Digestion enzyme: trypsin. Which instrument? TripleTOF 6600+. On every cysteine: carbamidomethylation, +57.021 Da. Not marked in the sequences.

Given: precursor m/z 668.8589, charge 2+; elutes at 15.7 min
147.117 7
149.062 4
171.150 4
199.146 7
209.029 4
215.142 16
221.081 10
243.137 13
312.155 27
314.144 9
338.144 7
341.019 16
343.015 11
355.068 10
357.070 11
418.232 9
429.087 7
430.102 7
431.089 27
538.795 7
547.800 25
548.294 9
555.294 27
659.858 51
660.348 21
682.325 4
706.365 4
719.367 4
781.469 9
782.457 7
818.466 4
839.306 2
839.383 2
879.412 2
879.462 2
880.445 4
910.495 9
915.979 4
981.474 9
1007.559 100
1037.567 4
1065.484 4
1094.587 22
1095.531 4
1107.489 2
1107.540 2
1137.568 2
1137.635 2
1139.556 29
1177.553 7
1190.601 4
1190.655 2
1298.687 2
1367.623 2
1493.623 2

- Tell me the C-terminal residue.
  Lysine [K].

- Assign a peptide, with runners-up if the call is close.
  ELSPELIHEAAK [very high]

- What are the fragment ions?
  147.117 [y1], 215.142 [a2], 243.137 [b2], 312.155 [b3-18], 418.232 [y4], 538.795 [y10-18^2], 547.800 [y10^2], 555.294 [y5], 659.858 [parent-18^2], 660.348 [parent-17^2], 781.469 [y7], 910.495 [y8], 1007.559 [y9], 1094.587 [y10], 1190.601 [b11], 1190.655 [y11-17]

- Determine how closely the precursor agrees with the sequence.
  Compared with the calculated m/z (668.8590), the error amounts to -0.1 ppm.

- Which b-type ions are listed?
  b2 and b11.

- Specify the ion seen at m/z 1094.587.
  For m/z 1094.587, the assignment is y10: the last 10 residues (SPELIHEAAK), charge 1+.

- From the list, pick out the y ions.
  y1, y4, y5, y7, y8, y9 and y10.